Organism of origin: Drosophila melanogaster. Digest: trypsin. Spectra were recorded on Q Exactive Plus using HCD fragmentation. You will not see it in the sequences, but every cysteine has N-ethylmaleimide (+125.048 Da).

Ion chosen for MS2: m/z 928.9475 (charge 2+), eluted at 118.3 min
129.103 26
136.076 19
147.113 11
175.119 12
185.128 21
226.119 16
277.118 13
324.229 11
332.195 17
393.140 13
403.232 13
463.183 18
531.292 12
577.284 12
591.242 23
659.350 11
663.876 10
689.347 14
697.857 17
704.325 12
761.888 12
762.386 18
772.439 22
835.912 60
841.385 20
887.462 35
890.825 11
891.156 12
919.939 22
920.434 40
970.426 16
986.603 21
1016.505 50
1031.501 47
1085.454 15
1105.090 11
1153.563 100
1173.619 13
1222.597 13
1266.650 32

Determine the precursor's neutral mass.
With 1.00728 as the proton mass, (m/z − 1.00728) × 2 = 1855.880 Da.

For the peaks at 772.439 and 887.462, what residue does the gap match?
The residue matching the gap of 115.023 is aspartate (D), residue mass 115.027.

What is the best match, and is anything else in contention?
ADFEQLHEDLQQAFR[+10.0083]
ID confidence: confident

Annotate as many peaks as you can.
185.128 is y1; 277.118 is FE internal; 332.195 is y2; 403.232 is y3; 463.183 is b4; 531.292 is y4; 577.284 is y9^2; 591.242 is b5; 659.350 is y5; 689.347 is y11-17^2; 697.857 is y11^2; 704.325 is b6; 772.439 is y6; 835.912 is y13^2; 841.385 is b7; 887.462 is y7; 919.939 is parent-18^2; 920.434 is parent-17^2; 970.426 is b8; 1016.505 is y8; 1085.454 is b9; 1153.563 is y9; 1266.650 is y10

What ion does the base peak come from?
m/z 1153.563: y9, the last 9 residues (HEDLQQAFR), charge 1+.